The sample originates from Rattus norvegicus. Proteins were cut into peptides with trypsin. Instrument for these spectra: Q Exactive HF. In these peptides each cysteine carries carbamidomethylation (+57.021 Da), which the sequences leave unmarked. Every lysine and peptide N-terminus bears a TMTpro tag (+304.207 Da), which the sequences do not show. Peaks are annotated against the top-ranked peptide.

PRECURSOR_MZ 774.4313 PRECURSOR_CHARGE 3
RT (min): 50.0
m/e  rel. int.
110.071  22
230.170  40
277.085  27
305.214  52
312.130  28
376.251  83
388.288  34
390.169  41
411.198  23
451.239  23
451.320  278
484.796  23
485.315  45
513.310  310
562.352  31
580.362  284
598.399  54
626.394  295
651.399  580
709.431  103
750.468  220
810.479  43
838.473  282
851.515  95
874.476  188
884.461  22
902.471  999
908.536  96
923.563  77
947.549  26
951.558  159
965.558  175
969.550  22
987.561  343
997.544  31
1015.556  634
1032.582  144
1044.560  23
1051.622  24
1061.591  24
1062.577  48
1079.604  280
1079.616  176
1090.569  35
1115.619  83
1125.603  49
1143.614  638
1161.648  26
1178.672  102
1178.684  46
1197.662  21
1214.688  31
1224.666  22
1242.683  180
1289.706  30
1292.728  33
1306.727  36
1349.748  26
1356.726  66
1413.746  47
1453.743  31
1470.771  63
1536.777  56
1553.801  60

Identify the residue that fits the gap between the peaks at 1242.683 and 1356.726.
The peaks are 114.043 apart, matching asparagine (N) with residue mass 114.043.

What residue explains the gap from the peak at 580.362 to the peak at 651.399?
The residue matching the gap of 71.037 is alanine (A), residue mass 71.037.

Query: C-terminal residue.
Lysine [K].

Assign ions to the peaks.
451.320 y1 | 580.362 y2 | 651.399 y3 | 750.468 y4 | 851.515 y5 | 908.536 y6 | 965.558 y7 | 1079.604 y8 | 1178.672 y9 | 1306.727 y10 | 376.251 b1 | 513.310 b2 | 626.394 b3 | 902.471 b5 | 1015.556 b6 | 1143.614 b7 | 1242.683 b8 | 1356.726 b9 | 1413.746 b10 | 1470.771 b11 | 562.352 y2-18 | 947.549 y7-18 | 1061.591 y8-18 | 1062.577 y8-17 | 1161.648 y9-17 | 1289.706 y10-17 | 709.431 b4-64 | 838.473 b5-64 | 884.461 b5-18 | 951.558 b6-64 | 997.544 b6-18 | 1079.616 b7-64 | 1125.603 b7-18 | 1178.684 b8-64 | 1224.666 b8-18 | 1292.728 b9-64 | 1349.748 b10-64 | 1453.743 b11-17 | 1553.801 b12-18 | 485.315 a2 | 598.399 a3 | 874.476 a5 | 987.561 a6 | 1115.619 a7 | 1214.688 a8 | 277.085 internal M[+15.9949]E | 390.169 internal LM[+15.9949]E | 110.071 immonium H | 305.214 intact tag

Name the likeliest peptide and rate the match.
AHLM[+15.9949]EIQVNGGTVAEK
Confidence: very high